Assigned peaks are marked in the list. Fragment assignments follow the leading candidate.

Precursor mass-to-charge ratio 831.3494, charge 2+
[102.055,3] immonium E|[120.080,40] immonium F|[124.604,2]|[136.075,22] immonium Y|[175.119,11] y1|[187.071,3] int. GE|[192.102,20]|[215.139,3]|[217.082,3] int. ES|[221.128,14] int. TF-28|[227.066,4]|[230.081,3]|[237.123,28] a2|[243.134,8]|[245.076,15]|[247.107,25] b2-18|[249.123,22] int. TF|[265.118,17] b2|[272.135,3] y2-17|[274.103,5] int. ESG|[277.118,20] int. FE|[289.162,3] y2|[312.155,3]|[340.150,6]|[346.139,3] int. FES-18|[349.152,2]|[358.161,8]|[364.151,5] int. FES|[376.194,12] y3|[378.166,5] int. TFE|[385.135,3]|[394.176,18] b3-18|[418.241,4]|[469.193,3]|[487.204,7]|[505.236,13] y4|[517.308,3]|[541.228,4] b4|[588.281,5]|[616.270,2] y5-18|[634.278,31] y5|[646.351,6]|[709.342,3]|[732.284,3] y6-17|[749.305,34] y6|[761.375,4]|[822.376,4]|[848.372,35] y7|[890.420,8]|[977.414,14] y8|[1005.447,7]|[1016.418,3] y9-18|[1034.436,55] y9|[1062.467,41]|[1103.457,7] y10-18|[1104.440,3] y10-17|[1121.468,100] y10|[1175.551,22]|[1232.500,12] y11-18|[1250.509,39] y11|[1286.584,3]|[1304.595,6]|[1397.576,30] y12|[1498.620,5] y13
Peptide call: YTFESGEVDEESNR
Assignment confidence: very high
Other candidates: none
PTMs: none
Formula: C69H100N18O30
Theoretical neutral mass: 1660.6853 Da
Error: -0.6 ppm
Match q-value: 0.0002
Order not fixed by the main ion series: none
Further peaks fit a co-eluting peptide: EDLELGDEDEVKDR, charge 2, m/z 831.38; its peaks: b2 245.076, b3 358.161, y3 418.241, b4 487.204, y4 517.308, y5 646.351, y6 761.375, y7 890.420, y8 1005.447, y9 1062.467, y10 1175.551, y11 1304.595

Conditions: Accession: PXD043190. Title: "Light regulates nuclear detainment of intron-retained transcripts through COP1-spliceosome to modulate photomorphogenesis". Sample: Arabidopsis thaliana. Experimental condition: genotype: DCS3 overexpression (HA tag); treatment: immunoprecipitation bait DCS3 (HA tag). The protease here was trypsin. Fragmentation: HCD; instrument: Orbitrap Fusion.